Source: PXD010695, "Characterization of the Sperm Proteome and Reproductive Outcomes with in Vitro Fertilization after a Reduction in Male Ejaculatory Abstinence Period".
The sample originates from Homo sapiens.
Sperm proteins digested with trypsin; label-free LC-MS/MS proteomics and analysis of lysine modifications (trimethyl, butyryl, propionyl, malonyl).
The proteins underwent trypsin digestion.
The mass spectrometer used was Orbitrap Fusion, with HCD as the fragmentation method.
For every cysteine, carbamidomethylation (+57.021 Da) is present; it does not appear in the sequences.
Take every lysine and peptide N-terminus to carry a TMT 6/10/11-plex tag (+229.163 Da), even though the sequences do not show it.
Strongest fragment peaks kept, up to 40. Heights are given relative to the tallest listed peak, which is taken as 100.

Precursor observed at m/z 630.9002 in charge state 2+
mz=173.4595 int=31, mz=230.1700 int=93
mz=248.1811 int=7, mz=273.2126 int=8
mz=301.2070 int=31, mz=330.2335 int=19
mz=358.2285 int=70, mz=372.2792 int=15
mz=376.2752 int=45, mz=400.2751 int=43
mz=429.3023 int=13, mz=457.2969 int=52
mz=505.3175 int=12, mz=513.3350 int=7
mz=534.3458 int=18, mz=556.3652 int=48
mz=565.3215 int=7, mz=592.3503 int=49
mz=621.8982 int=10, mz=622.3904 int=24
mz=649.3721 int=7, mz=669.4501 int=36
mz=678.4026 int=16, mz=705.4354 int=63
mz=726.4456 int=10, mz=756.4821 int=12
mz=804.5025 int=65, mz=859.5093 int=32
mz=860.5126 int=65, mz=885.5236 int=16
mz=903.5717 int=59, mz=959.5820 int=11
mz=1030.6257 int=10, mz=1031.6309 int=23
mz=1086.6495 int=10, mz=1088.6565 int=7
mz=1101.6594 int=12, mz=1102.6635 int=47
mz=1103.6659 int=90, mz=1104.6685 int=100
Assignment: QVVLSEK - 0.99
Modifications: only the fixed ones | Formula: C51[13C]8H103N11[15N]2O16 | Error: +0.3 ppm | Matched intensity: 53% | From protein: Thioredoxin domain-containing protein 3 (NME8, Q8N427)
Assigned peaks:
mz=173.4595 int=31 "?", mz=230.1700 int=93 "cleaved tag"
mz=248.1811 int=7 "?", mz=273.2126 int=8 "?"
mz=301.2070 int=31 "?", mz=330.2335 int=19 "a1"
mz=358.2285 int=70 "b1", mz=372.2792 int=15 "?"
mz=376.2752 int=45 "y1", mz=400.2751 int=43 "?"
mz=429.3023 int=13 "a2", mz=457.2969 int=52 "b2"
mz=505.3175 int=12 "y2", mz=513.3350 int=7 "?"
mz=534.3458 int=18 "?", mz=556.3652 int=48 "b3"
mz=565.3215 int=7 "?", mz=592.3503 int=49 "y3"
mz=621.8982 int=10 "parent-H2O²⁺", mz=622.3904 int=24 "parent-NH3²⁺"
mz=649.3721 int=7 "?", mz=669.4501 int=36 "b4"
mz=678.4026 int=16 "?", mz=705.4354 int=63 "y4"
mz=726.4456 int=10 "?", mz=756.4821 int=12 "b5"
mz=804.5025 int=65 "y5", mz=859.5093 int=32 "?"
mz=860.5126 int=65 "?", mz=885.5236 int=16 "b6"
mz=903.5717 int=59 "y6", mz=959.5820 int=11 "?"
mz=1030.6257 int=10 "?", mz=1031.6309 int=23 "?"
mz=1086.6495 int=10 "?", mz=1088.6565 int=7 "?"
mz=1101.6594 int=12 "?", mz=1102.6635 int=47 "?"
mz=1103.6659 int=90 "?", mz=1104.6685 int=100 "?"